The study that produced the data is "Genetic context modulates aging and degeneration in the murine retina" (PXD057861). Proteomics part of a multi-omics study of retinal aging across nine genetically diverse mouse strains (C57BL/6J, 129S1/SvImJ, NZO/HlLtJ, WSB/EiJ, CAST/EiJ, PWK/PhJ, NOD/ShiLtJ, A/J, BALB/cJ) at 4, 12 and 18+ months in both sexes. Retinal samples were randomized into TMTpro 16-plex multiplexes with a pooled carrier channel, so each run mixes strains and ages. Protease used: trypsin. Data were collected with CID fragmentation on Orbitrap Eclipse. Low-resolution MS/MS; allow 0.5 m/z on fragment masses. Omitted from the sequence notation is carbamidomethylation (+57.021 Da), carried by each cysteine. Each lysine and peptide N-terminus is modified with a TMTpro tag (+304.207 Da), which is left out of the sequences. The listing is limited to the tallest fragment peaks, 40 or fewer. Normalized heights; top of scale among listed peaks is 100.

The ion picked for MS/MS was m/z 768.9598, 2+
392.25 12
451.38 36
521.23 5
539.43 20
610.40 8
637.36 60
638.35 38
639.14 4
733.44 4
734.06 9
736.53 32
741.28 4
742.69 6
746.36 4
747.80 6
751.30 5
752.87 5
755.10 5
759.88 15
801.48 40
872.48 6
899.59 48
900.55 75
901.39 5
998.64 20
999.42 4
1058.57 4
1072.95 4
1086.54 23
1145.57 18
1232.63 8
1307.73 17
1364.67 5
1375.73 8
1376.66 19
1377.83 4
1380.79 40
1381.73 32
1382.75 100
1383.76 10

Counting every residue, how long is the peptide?
Residues: 7.

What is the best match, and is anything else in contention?
SFVYVWK, probability 99%

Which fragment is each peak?
b1 392.25; y1 451.38; b2-18 521.23; b2 539.43; a3 610.40; y2 637.36; y3 736.53; parent-18(2+) 759.88; b4 801.48; a5 872.48; y4 899.59; b5 900.55; b5 M+1 901.39; y5 998.64; a6 1058.57; b6 1086.54; y6 1145.57

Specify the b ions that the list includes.
b1, b2, b4, b5 and b6.

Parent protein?
Melanocyte protein PMEL (Pmel, Q60696), residues 147 to 153.